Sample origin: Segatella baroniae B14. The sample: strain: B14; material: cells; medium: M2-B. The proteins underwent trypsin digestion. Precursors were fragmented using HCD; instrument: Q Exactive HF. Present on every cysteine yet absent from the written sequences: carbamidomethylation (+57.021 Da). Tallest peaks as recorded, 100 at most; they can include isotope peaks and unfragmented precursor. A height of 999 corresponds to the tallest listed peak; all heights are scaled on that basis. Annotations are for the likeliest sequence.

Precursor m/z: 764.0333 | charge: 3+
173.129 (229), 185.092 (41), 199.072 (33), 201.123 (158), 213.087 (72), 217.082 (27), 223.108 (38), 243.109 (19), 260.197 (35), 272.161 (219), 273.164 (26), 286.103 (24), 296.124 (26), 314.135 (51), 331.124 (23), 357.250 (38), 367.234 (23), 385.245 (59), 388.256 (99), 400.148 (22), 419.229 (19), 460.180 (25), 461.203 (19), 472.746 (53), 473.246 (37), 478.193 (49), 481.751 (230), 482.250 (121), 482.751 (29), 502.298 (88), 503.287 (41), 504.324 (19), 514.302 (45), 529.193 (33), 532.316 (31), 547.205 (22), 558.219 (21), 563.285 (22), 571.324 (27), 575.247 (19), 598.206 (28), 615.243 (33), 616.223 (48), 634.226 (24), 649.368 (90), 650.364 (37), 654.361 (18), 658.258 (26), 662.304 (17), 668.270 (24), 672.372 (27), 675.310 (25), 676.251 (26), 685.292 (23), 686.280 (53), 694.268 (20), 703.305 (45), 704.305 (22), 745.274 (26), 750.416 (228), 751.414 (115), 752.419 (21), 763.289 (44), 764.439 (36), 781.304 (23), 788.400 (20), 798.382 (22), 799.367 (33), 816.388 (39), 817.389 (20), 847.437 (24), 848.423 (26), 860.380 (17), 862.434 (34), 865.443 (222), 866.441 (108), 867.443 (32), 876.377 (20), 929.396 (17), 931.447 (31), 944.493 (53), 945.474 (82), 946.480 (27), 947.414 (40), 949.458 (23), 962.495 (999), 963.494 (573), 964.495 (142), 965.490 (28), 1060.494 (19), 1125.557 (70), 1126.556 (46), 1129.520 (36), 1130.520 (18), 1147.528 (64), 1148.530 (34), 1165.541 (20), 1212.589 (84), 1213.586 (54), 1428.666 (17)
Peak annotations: y2 260.197, y4 388.256, y5 502.298, y6 649.368, y7 750.416, y8 865.443, y9 962.495, y9^2 481.751, y10 1125.557, y10^2 563.285, y11 1212.589, y13 1428.666, b2 201.123, b3 272.161, b4 385.245, b5 532.316, b9 862.434, b10 949.458, b12 1165.541, y8-18 847.437, y8-17 848.423, y9-18 944.493, y9-17 945.474, y9-18^2 472.746, b4-18 367.234, b5-18 514.302, b6-18 571.324, b7-18 672.372, b10-18 931.447, b11-18 1060.494, b12-18 1147.528, a2 173.129, a4 357.250, int PD-28 185.092, int SE-18 199.072, int PD 213.087, int SE 217.082, int NGA 243.109, int PDT-18 296.124, int PDT 314.135, int GTGD 331.124, int LFGT 419.229, int PDTF 461.203, int DTFN 478.193, int PDTFN 575.247, b3+i 273.164, y9-18^2+i 473.246, y9^2+i 482.250, y9^2+2i 482.751, y7+i 751.414, y7+2i 752.419, y8+i 866.441, y8+2i 867.443, y9-17+i 946.480, y9+i 963.494, y9+2i 964.495, y9+3i 965.490, y10+i 1126.556, b12-18+i 1148.530, y11+i 1213.586
Peptide call: TVALFGTGDSESYPDTFNGALK
How sure: 99%
PTMs: none; Molecular formula: C102H152N24O36; Share of listed intensity explained: 82%; Bond coverage: 15 of 21; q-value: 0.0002; Protein match: Flavodoxin (PBR_2474, D8DZB4); Organism: Segatella baroniae; Measured neutral mass: 2289.078 Da